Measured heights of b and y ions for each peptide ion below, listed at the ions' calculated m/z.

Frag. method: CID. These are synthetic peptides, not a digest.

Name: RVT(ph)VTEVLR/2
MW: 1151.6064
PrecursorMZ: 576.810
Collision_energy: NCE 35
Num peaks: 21
175.119 10 y1
256.177 12 b2
288.203 9 y2
309.184 1 y5^2
358.719 2 y6^2
383.678 1 b6^2
387.271 31 y3
437.191 10 b3
449.226 3 y7^2
489.755 4 b8^2
498.760 8 y8^2
516.314 12 y4
536.259 7 b4
617.362 40 y5
637.307 2 b5
716.430 100 y6
766.349 9 b6
865.418 7 b7
897.444 7 y7
978.502 14 b8
996.513 2 y8

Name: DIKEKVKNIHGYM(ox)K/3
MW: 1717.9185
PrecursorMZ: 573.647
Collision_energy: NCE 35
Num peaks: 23
229.118 4 b2
294.148 7 y2
326.150 7 y5^2
357.213 4 b3
382.692 4 y6^2
421.261 11 b7^2
439.713 11 y7^2
457.212 7 y3
486.256 19 b4
503.761 15 y8^2
514.233 78 y4
603.354 26 b10^2
614.351 7 b5
617.342 30 y10^2
631.864 7 b11^2
651.292 30 y5
681.864 74 y11^2
713.419 33 b6
745.911 100 y12^2
764.376 19 y6
786.914 44 b13^2
841.514 7 b7
878.419 11 y7

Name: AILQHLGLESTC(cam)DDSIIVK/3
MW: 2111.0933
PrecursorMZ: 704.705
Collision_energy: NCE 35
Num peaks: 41
246.181 10 y2
298.213 3 b3
359.265 20 y3
367.221 2 b7^2
423.763 3 b8^2
426.271 2 b4
472.349 7 y4
475.237 35 y8^2
488.285 25 b9^2
525.760 35 y9^2
531.801 22 b10^2
559.381 15 y5
563.330 5 b5
569.276 33 y10^2
582.325 23 b11^2
633.798 11 y11^2
662.340 31 b12^2
674.408 18 y6
676.414 13 b6
690.340 9 y12^2
718.851 4 y13^2
719.853 11 b13^2
733.436 12 b7
775.393 9 y14^2
777.367 12 b14^2
789.435 49 y7
820.883 16 b15^2
843.922 6 y15^2
846.520 28 b8
877.425 44 b16^2
907.951 17 y16^2
933.967 63 b17^2
949.466 89 y8
964.493 100 y17^2
975.562 68 b9
983.501 84 b18^2
1050.514 21 y9
1062.594 12 b10
1137.546 22 y10
1163.642 7 b11
1266.588 2 y11

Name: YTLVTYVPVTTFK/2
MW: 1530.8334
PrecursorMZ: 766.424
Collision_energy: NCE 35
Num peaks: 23
265.118 2 b2
378.202 6 b3
395.229 2 y3
477.271 20 b4
477.768 4 y8^2
496.277 4 y4
577.826 1 y10^2
578.318 9 b5
595.345 2 y5
634.368 3 y11^2
684.892 2 y12^2
692.398 55 y6
741.382 14 b6
791.466 46 y7
840.450 14 b7
937.503 1 b8
954.529 54 y8
1036.571 2 b9
1055.577 100 y9
1137.619 1 b10
1154.646 22 y10
1267.730 9 y11
1385.735 1 b12